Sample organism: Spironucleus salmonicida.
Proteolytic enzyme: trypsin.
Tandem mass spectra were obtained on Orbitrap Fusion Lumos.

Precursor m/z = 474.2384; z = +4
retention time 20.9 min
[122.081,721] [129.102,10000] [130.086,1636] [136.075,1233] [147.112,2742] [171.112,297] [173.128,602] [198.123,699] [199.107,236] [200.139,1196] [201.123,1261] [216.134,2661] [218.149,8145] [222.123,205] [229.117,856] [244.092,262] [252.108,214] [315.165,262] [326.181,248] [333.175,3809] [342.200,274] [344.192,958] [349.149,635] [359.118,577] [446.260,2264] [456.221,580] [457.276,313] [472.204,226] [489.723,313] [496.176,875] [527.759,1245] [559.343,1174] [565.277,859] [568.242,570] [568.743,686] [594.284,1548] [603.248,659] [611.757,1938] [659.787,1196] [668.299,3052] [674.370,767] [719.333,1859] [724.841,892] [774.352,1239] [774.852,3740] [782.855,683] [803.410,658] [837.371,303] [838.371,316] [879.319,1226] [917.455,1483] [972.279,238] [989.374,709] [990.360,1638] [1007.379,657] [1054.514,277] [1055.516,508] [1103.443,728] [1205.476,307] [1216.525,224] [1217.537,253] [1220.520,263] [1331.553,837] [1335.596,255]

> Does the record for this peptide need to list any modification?
No, none to report.

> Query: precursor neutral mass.
1892.924 Da, the result of (m/z minus 1.00728) times 4.

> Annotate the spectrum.
147.11,y(1)
218.15,y(2)
333.18,y(3)
446.26,y(4)
559.34,y(5)
674.37,y(6)
803.41,y(7)
917.46,y(8)
1054.51,y(9)
527.76,y(9)++
719.33,y(12)++
565.28,y(14)+++
594.28,y(15)+++
201.12,b(2)
457.28,b(4)
1335.60,b(11)
668.30,b(11)++
724.84,b(12)++
129.10,y(1)-H2O
130.09,y(1)-NH3
200.14,y(2)-H2O
315.17,y(3)-H2O
774.35,y(13)-H2O++
774.85,y(13)-NH3++
659.79,b(11)-NH3++
173.13,a(2)
198.12,int. SK-H2O
216.13,int. SK
229.12,int. DL
244.09,int. NE
252.11,int. HN
326.18,int. SKQ-H2O
342.20,int. DLI
344.19,int. SKQ
349.15,int. QGY
359.12,int. NED
472.20,int. NEDL
496.18,int. HNED
136.08,imm(Y)

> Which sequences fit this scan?
- ISKQGYYHNEDLIDAK - 0.99

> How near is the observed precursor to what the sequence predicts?
The computed m/z is 474.2390; the error is therefore -1.2 ppm.

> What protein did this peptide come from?
Clathrin heavy chain (SS50377_14164, V6LQ88), residues 1618 to 1633.

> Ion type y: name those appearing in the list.
y1, y2, y3, y4, y5, y6, y7, y8, y9, y12, y14 and y15.